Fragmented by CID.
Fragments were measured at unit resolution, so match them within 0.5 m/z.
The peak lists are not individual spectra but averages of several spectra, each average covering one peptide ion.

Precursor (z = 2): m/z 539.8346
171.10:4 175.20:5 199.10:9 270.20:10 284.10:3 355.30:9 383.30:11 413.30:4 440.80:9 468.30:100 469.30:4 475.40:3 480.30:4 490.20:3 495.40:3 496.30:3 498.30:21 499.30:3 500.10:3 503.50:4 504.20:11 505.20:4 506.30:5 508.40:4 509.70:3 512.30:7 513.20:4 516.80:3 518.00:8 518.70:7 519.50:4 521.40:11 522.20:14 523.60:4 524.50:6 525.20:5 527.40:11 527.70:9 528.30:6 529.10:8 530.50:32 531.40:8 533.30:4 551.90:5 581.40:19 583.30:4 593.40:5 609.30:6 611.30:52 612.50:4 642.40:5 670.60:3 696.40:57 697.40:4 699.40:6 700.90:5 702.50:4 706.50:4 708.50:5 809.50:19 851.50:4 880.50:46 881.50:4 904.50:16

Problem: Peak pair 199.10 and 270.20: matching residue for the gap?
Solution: That is a gap of 71.10, so it matches alanine (A) (residue mass 71.04).

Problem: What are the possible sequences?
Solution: VVAIDIPPVR
P(correct): 99%
Alternative assignments: none in contention

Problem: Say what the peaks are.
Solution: a2 = 171.10, y1 = 175.20, b2 = 199.10, b3 = 270.20, a4 = 355.30, b4 = 383.30, y8++ = 440.80, y4 = 468.30, y4 isotope = 469.30, b5-H2O = 480.30, b5 = 498.30, b5 isotope = 499.30, precursor-H2O++ = 530.50, y5 = 581.40, b6-H2O = 593.40, b6 = 611.30, y6 = 696.40, y6 isotope = 697.40, b7 = 708.50, y7 = 809.50, y8 = 880.50, y8 isotope = 881.50, b9 = 904.50

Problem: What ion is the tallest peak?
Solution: m/z 468.30 corresponds to y4, i.e. the last 4 residues (PPVR), charge 1+.

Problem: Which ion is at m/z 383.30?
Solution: m/z 383.30 is identified as b4, representing the first 4 residues (VVAI), charge 1+.